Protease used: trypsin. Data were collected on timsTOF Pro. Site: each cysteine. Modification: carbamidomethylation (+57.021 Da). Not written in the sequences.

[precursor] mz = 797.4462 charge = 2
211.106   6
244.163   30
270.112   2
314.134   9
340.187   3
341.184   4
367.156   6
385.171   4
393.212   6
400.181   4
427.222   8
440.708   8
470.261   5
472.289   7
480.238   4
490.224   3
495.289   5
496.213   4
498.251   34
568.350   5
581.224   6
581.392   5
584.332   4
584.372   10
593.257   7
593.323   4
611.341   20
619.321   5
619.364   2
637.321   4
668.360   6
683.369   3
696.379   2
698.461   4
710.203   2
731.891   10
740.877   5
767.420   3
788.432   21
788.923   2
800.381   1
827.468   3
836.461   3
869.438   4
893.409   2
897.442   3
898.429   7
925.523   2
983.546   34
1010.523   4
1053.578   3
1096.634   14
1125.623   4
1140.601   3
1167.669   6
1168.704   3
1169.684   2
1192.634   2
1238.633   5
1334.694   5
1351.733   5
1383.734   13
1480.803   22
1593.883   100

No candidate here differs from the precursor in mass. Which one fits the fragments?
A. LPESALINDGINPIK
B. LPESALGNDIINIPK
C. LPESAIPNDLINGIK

The peptide is LPESALGNDIINIPK (B). b and y ions matched to peaks: 13 for A, 15 for B and 11 for C.

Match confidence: very high, 99%
What each peak is: 244.16 -> y2, 314.13 -> int PES, 340.19 -> b3, 385.17 -> int PESA, 400.18 -> int LGND, 427.22 -> b4, 470.26 -> a5, 480.24 -> b5-18, 498.25 -> b5, 584.33 -> y11^2+, 584.37 -> y5, 593.32 -> b6-18, 611.34 -> b6, 668.36 -> b7, 683.37 -> y13-18^2+, 731.89 -> y14-18^2+, 788.43 -> precursor-18^2+, 788.92 -> precursor-17^2+, 869.44 -> a9, 897.44 -> b9, 983.55 -> y9, 1010.52 -> b10, 1096.63 -> y10, 1167.67 -> y11, 1383.73 -> y13, 1480.80 -> y14, 1593.88 -> precursor